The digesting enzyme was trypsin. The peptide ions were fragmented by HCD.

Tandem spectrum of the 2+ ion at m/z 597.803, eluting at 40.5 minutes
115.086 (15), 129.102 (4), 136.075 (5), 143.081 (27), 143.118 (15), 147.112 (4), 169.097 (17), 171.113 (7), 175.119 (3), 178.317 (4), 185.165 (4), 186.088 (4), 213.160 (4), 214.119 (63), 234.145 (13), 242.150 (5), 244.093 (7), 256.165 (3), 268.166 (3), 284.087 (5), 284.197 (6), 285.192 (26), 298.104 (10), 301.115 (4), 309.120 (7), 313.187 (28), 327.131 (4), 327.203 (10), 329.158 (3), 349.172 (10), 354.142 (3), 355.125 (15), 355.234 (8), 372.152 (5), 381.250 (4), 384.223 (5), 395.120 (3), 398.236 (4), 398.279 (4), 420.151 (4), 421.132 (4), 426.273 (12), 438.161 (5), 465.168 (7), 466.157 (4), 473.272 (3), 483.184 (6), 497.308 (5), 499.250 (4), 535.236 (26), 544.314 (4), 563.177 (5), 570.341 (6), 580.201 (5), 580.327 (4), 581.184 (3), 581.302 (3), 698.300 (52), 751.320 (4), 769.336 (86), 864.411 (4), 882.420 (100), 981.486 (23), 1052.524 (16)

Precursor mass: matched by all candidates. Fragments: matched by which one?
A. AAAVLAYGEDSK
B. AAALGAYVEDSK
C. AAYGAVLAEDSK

A (AAAVLAYGEDSK).

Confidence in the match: high
Fragment ions: 115.086 [a2] | 129.102 [y1-H2O] | 136.075 [immonium Y] | 143.081 [b2] | 143.118 [AV-CO internal] | 147.112 [y1] | 171.113 [AV internal] | 185.165 [VL-CO internal] | 213.160 [VL internal] | 214.119 [b3] | 234.145 [y2] | 242.150 [AAV internal] | 284.197 [AVL internal] | 285.192 [a4] | 313.187 [b4] | 349.172 [y3] | 355.234 [AAVL internal] | 398.279 [a5] | 426.273 [b5] | 497.308 [b6] | 535.236 [y5] | 698.300 [y6] | 751.320 [y7-H2O] | 769.336 [y7] | 864.411 [y8-H2O] | 882.420 [y8] | 981.486 [y9] | 1052.524 [y10]